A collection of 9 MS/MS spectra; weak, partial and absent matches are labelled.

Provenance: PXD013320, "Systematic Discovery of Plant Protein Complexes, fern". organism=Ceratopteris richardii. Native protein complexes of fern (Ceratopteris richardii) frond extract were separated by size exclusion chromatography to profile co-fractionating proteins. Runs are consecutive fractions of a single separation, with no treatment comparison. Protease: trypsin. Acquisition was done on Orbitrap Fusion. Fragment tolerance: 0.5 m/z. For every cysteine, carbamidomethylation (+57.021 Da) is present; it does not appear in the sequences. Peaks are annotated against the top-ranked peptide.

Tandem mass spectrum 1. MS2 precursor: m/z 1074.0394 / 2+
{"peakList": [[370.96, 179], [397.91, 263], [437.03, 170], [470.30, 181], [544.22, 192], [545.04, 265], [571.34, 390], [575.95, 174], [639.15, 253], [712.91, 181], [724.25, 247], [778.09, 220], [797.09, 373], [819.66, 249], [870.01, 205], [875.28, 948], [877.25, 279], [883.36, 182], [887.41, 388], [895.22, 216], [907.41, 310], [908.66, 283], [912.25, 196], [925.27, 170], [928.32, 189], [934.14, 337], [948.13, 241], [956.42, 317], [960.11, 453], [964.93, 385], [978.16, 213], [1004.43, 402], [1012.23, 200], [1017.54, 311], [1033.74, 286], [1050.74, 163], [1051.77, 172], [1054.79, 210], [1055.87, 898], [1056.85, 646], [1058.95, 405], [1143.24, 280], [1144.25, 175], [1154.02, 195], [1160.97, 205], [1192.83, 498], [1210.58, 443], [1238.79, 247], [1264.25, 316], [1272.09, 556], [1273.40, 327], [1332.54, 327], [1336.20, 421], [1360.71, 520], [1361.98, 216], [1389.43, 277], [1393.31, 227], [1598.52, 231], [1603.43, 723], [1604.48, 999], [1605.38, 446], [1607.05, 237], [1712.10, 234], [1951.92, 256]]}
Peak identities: 778.09 = y6; 875.28 = y7 +P; 1004.43 = y8 +E; 1264.25 = y10 +FI; 1393.31 = y11 +E; 1603.43 = y13 +PI; 544.22 = b5; 883.36 = b8 +PIE; 1143.24 = b10 +FI; 397.91 = b4-NH3; 1012.23 = b9-H2O; 1144.25 = b10+i
Top candidate: SAQQEPIEFIEPEILM(ox)TR
Confidence in the match: 0.90

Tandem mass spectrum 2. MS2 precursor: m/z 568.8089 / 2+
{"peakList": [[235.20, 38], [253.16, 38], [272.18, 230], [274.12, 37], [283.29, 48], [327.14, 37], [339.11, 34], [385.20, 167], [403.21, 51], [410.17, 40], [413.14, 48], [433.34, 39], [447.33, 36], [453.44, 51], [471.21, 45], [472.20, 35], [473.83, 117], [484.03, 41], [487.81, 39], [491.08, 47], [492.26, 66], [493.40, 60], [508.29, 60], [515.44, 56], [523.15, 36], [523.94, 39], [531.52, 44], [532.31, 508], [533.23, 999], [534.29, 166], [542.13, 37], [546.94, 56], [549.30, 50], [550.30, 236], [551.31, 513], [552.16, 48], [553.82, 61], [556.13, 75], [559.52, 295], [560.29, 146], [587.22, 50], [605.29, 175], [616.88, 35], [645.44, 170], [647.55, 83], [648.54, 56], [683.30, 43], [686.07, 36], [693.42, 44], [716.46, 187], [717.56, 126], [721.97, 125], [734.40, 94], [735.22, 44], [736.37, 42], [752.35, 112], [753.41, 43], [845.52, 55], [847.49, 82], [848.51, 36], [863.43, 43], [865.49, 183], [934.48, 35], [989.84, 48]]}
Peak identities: 272.18 = y2 +PR; 385.20 = y3 +I; 532.31 = y4 +F; 645.44 = y5 +I; 716.46 = y6 +A; 845.52 = y7 +E; 492.26 = b5; 605.29 = b6 +I; 752.35 = b7 +F; 865.49 = b8 +I; 274.12 = b3-H2O; 403.21 = b4-H2O; 587.22 = b6-H2O; 734.40 = b7-H2O; 847.49 = b8-H2O; 934.48 = a9; 735.22 = b7-H2O+i; 753.41 = b7+i; 848.51 = b8-H2O+i
Top candidate: FGSEAIFIPR
Confidence in the match: 0.99

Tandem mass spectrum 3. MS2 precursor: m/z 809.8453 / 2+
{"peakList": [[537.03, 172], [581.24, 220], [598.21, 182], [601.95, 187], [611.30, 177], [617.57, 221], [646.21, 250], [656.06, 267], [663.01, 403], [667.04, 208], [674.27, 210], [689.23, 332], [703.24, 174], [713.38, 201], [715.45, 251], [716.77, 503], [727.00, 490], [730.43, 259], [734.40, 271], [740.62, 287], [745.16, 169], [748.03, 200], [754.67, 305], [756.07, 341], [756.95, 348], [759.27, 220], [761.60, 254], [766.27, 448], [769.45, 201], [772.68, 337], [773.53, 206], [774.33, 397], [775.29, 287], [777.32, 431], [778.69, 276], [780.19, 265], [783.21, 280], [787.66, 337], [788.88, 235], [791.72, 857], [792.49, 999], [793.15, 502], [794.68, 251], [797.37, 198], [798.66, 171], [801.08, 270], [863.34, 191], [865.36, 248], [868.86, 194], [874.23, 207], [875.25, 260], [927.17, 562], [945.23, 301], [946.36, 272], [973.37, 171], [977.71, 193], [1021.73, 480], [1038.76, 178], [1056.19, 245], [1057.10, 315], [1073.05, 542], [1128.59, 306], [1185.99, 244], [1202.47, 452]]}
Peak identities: 759.27 = y6; 874.23 = y7 +D; 945.23 = y8 +A; 1073.05 = y9 +Q; 1202.47 = y10 +E; 674.27 = b6; 745.16 = b7 +A; 656.06 = b6-H2O; 646.21 = a6
Top candidate: EEASEQADNTFSYK
Confidence in the match: 0.90

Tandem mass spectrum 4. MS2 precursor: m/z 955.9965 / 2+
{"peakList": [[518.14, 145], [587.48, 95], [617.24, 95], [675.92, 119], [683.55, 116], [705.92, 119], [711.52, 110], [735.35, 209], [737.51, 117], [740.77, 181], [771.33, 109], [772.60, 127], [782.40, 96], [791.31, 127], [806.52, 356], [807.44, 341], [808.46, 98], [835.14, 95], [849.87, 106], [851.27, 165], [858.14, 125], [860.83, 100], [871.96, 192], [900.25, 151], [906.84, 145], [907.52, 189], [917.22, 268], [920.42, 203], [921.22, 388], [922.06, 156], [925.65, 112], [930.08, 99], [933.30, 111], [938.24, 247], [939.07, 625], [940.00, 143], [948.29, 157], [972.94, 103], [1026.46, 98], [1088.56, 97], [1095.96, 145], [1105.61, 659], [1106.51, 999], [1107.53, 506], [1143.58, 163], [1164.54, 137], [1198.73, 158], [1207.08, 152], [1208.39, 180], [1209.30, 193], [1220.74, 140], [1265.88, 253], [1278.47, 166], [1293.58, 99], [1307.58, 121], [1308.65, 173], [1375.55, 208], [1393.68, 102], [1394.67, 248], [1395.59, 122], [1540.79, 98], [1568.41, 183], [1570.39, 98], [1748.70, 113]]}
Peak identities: 735.35 = y6; 907.52 = y8 +TA; 1105.61 = y10 +PT; 1393.68 = y13 +SSN; 782.40 = y15^2 +GL; 518.14 = b5; 587.48 = b6-H2O; 806.52 = y7 or b8; 1088.56 = b11-NH3 or y10-NH3
Top candidate: LFSGLSSNPTTAAQFIEK
Confidence in the match: 0.90

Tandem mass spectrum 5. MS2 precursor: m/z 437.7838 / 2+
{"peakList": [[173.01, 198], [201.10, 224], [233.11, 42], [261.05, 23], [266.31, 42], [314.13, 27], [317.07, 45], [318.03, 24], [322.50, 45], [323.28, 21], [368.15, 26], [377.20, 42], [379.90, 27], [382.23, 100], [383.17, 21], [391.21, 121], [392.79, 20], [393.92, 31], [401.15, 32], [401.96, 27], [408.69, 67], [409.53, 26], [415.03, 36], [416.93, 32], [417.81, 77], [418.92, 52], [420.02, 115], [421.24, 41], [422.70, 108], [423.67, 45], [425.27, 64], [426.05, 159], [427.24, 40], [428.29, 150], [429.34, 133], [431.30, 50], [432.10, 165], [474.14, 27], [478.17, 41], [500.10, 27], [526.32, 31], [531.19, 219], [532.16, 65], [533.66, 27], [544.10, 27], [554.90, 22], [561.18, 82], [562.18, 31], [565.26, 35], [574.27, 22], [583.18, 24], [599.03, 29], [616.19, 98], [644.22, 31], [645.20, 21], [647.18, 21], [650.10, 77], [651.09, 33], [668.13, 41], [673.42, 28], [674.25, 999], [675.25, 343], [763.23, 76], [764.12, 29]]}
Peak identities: 561.18 = y5; 674.25 = y6 +L; 201.10 = b2 +TV; 314.13 = b3 +L; 401.15 = b4 +S; 173.01 = a2; 562.18 = y5+i; 675.25 = y6+i
Top candidate: TVLSTIIK
Confidence in the match: 0.80
Could also be: something else (confidence 0.20)

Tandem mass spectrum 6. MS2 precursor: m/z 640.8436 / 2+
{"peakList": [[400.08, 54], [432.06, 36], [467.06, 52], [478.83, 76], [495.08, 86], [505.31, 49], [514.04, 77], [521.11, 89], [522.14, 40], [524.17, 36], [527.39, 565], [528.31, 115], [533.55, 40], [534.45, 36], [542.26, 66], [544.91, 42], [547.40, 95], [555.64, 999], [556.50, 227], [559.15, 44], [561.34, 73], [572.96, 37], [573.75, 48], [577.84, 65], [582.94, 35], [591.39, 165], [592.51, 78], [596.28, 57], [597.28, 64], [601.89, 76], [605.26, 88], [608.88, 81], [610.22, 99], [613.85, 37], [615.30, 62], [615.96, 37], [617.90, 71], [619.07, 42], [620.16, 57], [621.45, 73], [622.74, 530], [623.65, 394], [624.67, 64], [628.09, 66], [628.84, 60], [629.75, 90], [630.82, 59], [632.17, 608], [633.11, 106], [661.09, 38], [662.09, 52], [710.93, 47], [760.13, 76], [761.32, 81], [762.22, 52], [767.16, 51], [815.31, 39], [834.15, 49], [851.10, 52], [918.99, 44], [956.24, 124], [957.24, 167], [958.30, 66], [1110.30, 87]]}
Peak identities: 400.08 = y3 +PQR; 514.04 = y4 +N; 661.09 = y5 +M(ox); 760.13 = y6 +V; 956.24 = y8 +PV; 527.39 = y9^2 +P; 1110.30 = y10 +G; 555.64 = y10^2; 591.39 = y11^2 +A; 521.11 = b6; 620.16 = b7 +V; 767.16 = b8 +M(ox); 632.17 = p-H2O^2; 522.14 = b6+i
Top candidate: VAGPPVVM(ox)NPQR
Confidence in the match: 0.99

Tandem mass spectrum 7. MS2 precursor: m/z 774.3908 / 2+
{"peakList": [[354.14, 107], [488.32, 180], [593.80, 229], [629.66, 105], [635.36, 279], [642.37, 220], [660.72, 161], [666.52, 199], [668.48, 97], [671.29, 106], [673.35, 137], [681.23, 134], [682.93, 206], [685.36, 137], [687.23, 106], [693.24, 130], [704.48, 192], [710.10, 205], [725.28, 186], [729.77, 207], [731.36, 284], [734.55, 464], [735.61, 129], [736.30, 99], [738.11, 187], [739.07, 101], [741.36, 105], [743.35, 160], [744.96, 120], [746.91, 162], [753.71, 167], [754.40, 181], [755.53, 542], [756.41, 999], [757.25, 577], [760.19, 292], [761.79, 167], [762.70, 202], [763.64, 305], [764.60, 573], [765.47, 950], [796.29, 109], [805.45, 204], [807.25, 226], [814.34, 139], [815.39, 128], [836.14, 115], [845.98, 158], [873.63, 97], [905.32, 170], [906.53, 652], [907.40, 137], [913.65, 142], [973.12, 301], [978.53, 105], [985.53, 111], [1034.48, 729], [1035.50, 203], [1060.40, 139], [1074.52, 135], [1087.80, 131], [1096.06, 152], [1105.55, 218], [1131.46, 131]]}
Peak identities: 488.32 = y4; 635.36 = y5 +M(ox); 734.55 = y6 +V; 805.45 = y7 +A; 906.53 = y8 +T; 1034.48 = y10 +GA; 1105.55 = y11 +A; 642.37 = b7; 743.35 = b8 +T; 814.34 = b9 +A; 913.65 = b10 +V; 765.47 = p-H2O^2; 735.61 = y6+i; 907.40 = y8+i; 1035.50 = y10+i
Top candidate: IAEEAGATAVM(ox)ALER
Confidence in the match: 0.99

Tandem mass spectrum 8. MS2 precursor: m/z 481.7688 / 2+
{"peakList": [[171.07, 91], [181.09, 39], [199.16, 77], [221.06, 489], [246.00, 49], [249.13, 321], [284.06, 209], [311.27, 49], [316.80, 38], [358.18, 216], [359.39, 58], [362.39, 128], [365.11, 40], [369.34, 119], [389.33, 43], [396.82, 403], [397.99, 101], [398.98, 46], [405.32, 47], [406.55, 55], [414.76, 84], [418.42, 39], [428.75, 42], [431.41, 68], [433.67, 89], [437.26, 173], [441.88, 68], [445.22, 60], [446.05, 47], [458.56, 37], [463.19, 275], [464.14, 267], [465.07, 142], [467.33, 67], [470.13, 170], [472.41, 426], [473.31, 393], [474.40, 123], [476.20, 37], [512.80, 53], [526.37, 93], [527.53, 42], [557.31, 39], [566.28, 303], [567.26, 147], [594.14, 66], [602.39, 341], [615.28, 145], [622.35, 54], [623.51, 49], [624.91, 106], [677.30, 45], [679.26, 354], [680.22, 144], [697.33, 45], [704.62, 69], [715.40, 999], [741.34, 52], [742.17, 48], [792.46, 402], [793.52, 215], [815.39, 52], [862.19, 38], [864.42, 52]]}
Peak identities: 437.26 = y3 +FDR; 566.28 = y4 +E; 679.26 = y5 +L; 792.46 = y6 +L; 396.82 = y6^2; 171.07 = b2 +VA; 284.06 = b3 +L; 526.37 = b5 +LE; 472.41 = p-H2O^2; 527.53 = b5+i; 567.26 = y4+i; 680.22 = y5+i; 793.52 = y6+i
Top candidate: VALLEFDR
Confidence in the match: 0.95

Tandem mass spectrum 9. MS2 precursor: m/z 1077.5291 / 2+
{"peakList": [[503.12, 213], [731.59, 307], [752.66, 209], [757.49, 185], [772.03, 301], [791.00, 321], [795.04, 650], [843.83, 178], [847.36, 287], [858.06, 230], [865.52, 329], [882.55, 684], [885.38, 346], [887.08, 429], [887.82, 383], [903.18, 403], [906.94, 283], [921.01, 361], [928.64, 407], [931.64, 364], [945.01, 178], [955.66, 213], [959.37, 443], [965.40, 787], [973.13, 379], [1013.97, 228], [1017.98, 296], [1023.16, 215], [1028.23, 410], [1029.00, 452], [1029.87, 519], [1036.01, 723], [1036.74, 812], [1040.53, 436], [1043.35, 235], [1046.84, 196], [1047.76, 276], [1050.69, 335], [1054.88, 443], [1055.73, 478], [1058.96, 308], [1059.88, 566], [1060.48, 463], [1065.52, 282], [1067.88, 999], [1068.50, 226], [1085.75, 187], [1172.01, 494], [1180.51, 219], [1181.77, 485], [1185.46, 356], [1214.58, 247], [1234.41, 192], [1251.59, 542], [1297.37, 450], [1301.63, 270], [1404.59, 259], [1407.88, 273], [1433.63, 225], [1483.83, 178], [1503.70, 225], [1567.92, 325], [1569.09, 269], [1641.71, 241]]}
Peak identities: 503.12 = y4; 731.59 = y6 +NN; 965.40 = y8 +SM(ox); 1180.51 = y10 +SQ; 1251.59 = y11 +A; 791.00 = y14^2 +ETV; 921.01 = y16^2 +IF; 1433.63 = y13-H2O; 885.38 = b8-H2O; 1068.50 = p-H2O^2
Top candidate: AIEIFETVASQSM(ox)NNNLTR
Confidence in the match: 0.90